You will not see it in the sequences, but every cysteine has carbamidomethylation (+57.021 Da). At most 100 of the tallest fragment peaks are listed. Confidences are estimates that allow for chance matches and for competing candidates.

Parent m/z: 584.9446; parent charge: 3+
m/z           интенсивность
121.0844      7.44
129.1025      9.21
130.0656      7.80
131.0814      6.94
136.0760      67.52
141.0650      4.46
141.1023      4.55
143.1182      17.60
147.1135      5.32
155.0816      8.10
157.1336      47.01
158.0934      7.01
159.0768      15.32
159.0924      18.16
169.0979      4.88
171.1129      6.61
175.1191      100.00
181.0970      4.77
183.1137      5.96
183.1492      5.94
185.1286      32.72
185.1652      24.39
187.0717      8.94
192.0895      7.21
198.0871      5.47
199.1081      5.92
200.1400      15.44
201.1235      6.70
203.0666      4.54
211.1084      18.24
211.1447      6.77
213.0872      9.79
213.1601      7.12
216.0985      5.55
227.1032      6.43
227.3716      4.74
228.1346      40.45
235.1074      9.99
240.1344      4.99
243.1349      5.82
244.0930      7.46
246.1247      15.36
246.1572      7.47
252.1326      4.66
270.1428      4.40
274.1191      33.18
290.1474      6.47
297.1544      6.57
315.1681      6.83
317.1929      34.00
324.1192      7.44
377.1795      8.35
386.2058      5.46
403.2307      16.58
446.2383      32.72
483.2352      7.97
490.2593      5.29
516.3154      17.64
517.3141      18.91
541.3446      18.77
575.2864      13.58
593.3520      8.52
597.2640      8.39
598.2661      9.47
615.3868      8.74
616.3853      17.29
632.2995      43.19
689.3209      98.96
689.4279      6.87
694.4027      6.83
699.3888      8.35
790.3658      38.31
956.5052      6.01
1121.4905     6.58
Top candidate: VQSWISDFTGGEEAAR
Chance of being right: 99%
Calculated mass: 1751.8115 Da
Error: +0.3 ppm
Source protein: Phospho-2-dehydro-3-deoxyheptonate aldolase (Pden_3934, A1B906)
Residues: 203-218
Taxon: Paracoccus denitrificans
Fragment matches:
- TG-CO internal, 131.0814
- TG-H2O internal, 141.0650
- y1-NH3+, 158.0934
- TG internal, 159.0768
- imm W, 159.0924
- y1+, 175.1191
- IS-H2O internal, 183.1137
- GE internal, 187.0717
- QS-H2O internal, 198.0871
- a2+, 200.1400
- IS internal, 201.1235
- SD internal, 203.0666
- b2-NH3+, 211.1084
- QS internal, 216.0985
- b2+, 228.1346
- GGE internal, 244.0930
- SW-CO internal, 246.1247
- y2+, 246.1572
- SW internal, 274.1191
- b3-H2O+, 297.1544
- b3+, 315.1681
- y3+, 317.1929
- y4+, 446.2383
- b4-H2O+, 483.2352
- y5+, 575.2864
- y6+, 632.2995
- y7+, 689.3209
- y8+, 790.3658
- y11-H2O+, 1121.4905

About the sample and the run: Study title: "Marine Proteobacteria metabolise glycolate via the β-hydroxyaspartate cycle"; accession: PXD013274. Origin (species): Paracoccus denitrificans PD1222. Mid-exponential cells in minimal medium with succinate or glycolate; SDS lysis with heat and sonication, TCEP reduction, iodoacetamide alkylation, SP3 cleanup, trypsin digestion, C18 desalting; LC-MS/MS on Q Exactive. Recorded for this sample: strain: PD1222; material: cells; time: mid-exponential phase; extract: SDS lysate, tryptic peptides (SP3). For digestion, trypsin was used. The experiment used Q Exactive as its mass spectrometer.